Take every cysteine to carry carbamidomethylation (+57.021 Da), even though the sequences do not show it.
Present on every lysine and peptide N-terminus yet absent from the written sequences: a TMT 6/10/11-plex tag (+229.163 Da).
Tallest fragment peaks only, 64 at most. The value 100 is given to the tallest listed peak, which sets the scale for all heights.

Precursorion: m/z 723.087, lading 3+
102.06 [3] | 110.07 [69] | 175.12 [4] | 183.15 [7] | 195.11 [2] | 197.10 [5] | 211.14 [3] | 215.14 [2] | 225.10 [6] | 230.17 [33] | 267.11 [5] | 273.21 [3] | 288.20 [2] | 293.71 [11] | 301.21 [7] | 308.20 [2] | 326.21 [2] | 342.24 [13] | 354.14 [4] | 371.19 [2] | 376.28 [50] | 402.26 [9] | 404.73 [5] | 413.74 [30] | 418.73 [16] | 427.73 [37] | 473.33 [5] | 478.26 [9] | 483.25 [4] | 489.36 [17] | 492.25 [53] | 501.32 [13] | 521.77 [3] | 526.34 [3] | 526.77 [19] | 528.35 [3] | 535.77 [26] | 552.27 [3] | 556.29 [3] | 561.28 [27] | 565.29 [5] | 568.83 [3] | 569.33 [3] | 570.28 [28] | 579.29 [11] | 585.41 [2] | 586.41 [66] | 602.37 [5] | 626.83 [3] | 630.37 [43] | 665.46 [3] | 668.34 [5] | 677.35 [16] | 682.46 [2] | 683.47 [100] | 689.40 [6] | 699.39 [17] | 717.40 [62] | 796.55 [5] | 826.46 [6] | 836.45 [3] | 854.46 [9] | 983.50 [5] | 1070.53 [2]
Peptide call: ATVESHESSLTLPPIK
Estimated confidence: almost certain, 99%
Molecular formula: C91[13C]8H165N21[15N]2O30
Monoisotopic mass: 2166.2302 Da
Intensity explained: 87%
Backbone bonds with an ion: 14 of 15
Protein's organism: Mus musculus
Order not shown by the fragments: L10-T11
Ions assigned:
ion	m/z
y4+	683.47
immonium H	110.07
y3+	586.41
b5+	717.40
b7++	492.25
y1+	376.28
b4+	630.37
b6++	427.73
cleaved tag	230.17
b9-H2O++	570.28
b8++	535.77
b8-H2O++	526.77
b5-H2O+	699.39
y2+	489.36
b6-H2O++	418.73
b11-H2O++	677.35
y4++	342.24
b3+	501.32
y3++	293.71
b9++	579.29
b2+	402.26
b6+	854.46
b1+	301.21
int LP-CO	183.15
a5+	689.40
a6+	826.46
int SH	225.10
int SH-CO	197.10
a3+	473.33
b7+	983.50
int HE	267.11
y5+	796.55
a4+	602.37
int ESH	354.14
b7-H2O++	483.25
a1+	273.21
immonium E	102.06
int LP	211.14
b10-H2O++	626.83
y4-H2O+	665.46
b6-H2O+	836.45
b8+	1070.53
int LT	215.14
int PP	195.11
int LPP	308.20

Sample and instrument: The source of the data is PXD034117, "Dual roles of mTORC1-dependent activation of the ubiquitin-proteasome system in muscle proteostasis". Derived from Mus musculus. Conditions of this sample: material: skeletal muscle. Protease: trypsin. Spectrometer: Q Exactive HF.